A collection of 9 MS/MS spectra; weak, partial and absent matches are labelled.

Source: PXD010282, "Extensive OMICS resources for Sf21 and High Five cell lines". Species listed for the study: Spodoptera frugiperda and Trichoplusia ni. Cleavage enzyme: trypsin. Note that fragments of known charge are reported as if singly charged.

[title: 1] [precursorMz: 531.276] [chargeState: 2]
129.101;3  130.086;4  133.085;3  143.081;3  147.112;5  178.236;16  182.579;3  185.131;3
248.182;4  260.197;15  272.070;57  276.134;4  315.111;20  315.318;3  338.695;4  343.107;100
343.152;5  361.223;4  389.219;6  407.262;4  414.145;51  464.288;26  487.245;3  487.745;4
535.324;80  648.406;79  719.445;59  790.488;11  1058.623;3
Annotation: 129.10 y1-H2O+, 130.09 y1-NH3+, 143.08 AA internal, 147.11 y1+, 260.20 y2+, 272.07 b3+, 276.13 AGF internal, 315.11 a4+, 343.11 b4+, 389.22 IAGF internal, 407.26 y3+, 414.15 b5+, 464.29 y4+, 535.32 y5+, 648.41 y6+, 719.45 y7+, 790.49 y8+
Suggested sequence: C[+39.9949]GAAAIAGFLK (favoured, 70%)

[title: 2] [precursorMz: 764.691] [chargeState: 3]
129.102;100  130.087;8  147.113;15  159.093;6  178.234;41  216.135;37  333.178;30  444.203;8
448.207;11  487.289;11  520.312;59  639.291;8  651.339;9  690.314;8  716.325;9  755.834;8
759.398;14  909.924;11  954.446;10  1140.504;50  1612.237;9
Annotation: 129.10 y1-H2O+, 130.09 y1-NH3+, 147.11 y1+, 159.09 Imm-W, 216.14 b2+, 333.18 y3+, 448.21 y4+, 639.29 y11++, 909.92 y16++, 954.45 y8+, 1140.50 y10+
Suggested sequence: SKQEWLANGHGEYTEIDGEK picked at isotope +1 (probable, 90%)
PTMs: none; Bond coverage: 8 of 19

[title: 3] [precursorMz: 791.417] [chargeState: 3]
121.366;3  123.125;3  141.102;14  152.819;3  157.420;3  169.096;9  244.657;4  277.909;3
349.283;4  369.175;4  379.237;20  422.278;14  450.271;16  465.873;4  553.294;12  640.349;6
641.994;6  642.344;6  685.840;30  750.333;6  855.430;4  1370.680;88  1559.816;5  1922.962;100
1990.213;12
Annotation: 141.10 a2+, 169.10 b2+, 369.18 PPSS internal, 379.24 b4+, 422.28 a5+, 450.27 b5+, 553.29 PPSSLA internal, 640.35 y6+, 685.84 y13++, 855.43 y8+, 1370.68 y13+, 1922.96 y19+
Suggested sequence: APPLAPPSSLAPPSPHSQPSPSPR (probable, 90%)
PTMs: none; Bond coverage: 6 of 23

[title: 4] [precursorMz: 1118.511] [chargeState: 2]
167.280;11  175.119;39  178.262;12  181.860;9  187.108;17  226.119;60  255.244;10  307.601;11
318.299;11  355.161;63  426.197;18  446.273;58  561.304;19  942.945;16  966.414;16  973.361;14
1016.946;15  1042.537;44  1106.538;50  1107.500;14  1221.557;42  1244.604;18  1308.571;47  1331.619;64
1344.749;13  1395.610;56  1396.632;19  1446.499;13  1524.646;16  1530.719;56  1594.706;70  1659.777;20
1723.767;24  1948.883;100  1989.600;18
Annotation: 175.12 y1+, 187.11 b2+, 226.12 PQ internal, 355.16 PQE internal, 426.20 PQEA internal, 446.27 y4+, 561.30 y5+, 966.41 y18-NH3++, 1016.95 y19-NH3++, 1106.54 y10+, 1221.56 y11+, 1308.57 y12+, 1331.62 y13-CH4SO+, 1395.61 y13+, 1530.72 y15-CH4SO+, 1594.71 y15+, 1723.77 y16+, 1948.88 y18+
Suggested sequence: SVTPQEAQSSN[+0.9840]GNM[+15.9949]NLDSAIR (favoured, 80%); or SVTPQEAQSSNGN[+0.9840]M[+15.9949]NLDSAIR (outside chance, 10%); or SVTPQEAQSSNGNM[+15.9949]N[+0.9840]LDSAIR (outside chance, 5%)

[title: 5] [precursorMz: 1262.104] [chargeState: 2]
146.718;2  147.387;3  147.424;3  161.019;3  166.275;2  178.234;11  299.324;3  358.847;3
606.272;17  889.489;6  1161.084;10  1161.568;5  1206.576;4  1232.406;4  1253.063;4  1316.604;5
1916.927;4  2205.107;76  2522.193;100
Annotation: 606.27 y5+, 1206.58 b11+, 1253.06 precursor-NH3++, 1316.60 y12+, 1916.93 b18+, 2205.11 y20+, 2522.19 precursor+
Suggested sequence: SDDPNRPLPVDQPAVVTDGMENR picked at isotope +1 (uncertain, 60%)

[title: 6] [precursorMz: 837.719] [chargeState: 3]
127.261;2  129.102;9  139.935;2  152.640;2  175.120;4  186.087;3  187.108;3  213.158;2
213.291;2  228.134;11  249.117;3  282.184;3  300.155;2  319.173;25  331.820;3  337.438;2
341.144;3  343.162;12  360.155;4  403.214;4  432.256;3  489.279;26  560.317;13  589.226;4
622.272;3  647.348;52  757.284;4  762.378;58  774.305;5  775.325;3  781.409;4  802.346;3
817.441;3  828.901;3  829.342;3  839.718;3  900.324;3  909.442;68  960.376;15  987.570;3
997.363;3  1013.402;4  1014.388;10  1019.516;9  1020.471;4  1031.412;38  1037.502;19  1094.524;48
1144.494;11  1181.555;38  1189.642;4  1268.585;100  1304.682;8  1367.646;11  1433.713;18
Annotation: 175.12 y1+, 186.09 GQ internal, 187.11 VS internal, 228.13 b2+, 300.16 DAL internal, 319.17 y3+, 343.16 b3+, 360.16 SSGQ internal, 432.26 y4+, 489.28 y5+, 560.32 y6+, 589.23 b5+, 647.35 y7+, 757.28 b7-NH3+, 762.38 y8+, 774.31 b7+, 909.44 y9+, 960.38 b9+, 1013.40 b10-H2O+, 1014.39 b10-NH3+, 1020.47 y10-NH3+, 1031.41 b10+, 1037.50 y10+, 1094.52 y11+, 1144.49 b11+, 1181.56 y12+, 1268.59 y13+, 1367.65 y14+
Suggested sequence: INDMN[+0.9840]GQADALVSSGQFDSAGIGSR (probable, 95%)
PTMs: deamidation on N5; Bond coverage: 19 of 24

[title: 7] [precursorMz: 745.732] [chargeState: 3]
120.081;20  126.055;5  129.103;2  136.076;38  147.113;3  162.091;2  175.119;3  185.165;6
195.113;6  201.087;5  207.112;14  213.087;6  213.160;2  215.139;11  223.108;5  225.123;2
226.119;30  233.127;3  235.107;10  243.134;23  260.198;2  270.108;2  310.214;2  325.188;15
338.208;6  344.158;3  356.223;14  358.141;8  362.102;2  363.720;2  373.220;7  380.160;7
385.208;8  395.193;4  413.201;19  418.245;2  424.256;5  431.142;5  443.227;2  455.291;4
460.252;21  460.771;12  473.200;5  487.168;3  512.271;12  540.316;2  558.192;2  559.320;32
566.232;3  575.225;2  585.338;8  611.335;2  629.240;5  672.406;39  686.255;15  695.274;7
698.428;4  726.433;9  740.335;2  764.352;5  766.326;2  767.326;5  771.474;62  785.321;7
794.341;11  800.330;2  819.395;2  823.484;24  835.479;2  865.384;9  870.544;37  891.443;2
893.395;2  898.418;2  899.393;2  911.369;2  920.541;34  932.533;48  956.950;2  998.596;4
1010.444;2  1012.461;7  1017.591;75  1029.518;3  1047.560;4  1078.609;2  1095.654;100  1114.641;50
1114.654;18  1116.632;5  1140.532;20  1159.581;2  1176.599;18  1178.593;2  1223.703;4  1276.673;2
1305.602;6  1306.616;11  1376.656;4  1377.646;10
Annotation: 175.12 y1+, 215.14 a2+, 225.12 b2-H2O+, 243.13 b2+, 270.11 GPN[+0.9840] internal, 325.19 PQV internal, 338.21 b3-H2O+, 356.22 b3+, 373.22 y3+, 385.21 VSPT internal, 424.26 PQVV internal, 443.23 y4-NH3+, 455.29 b4+, 460.25 y4+, 559.32 y5+, 629.24 PN[+0.9840]GC[+57.0215]AQ internal, 672.41 y6+, 771.47 y7+, 870.54 y8+, 998.60 y9+, 1095.65 y10+, 1140.53 b11+, 1223.70 y11+
Suggested sequence: ELIVGPN[+0.9840]GC[+57.0215]AQPQVVIVSPTR (probable, 95%)
PTMs: deamidation on N7 and carbamidomethylation on C9; Bond coverage: 13 of 20

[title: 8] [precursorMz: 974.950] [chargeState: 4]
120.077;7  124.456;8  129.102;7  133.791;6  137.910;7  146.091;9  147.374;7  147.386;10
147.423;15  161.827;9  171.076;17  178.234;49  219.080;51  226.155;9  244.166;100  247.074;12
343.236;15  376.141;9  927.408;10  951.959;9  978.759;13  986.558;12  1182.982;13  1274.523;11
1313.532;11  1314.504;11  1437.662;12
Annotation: 129.10 y1-H2O+, 219.08 a2+, 226.16 y2-H2O+, 244.17 y2+, 247.07 b2+, 343.24 y3+, 927.41 b9+, 986.56 y9+, 1313.53 b25++
Suggested sequence: DMQQGGGPRPPPYDDNYAGHDQGN[+0.9840]GLATNSTEVLVPK (uncertain, 45%); or DMQQGGGPRPPPYDDN[+0.9840]YAGHDQGNGLATNSTEVLVPK (outside chance, 10%)

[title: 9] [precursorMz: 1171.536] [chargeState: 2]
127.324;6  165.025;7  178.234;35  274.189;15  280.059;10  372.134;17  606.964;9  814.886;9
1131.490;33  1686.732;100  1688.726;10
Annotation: 274.19 y2+, 372.13 PGC[+57.0215]G internal, 1131.49 y9+, 1686.73 y14+
Suggested sequence: GLPGC[+57.0215]GIPESELPPC[+57.0215]WSDDVR picked at isotope +1 (uncertain, 60%)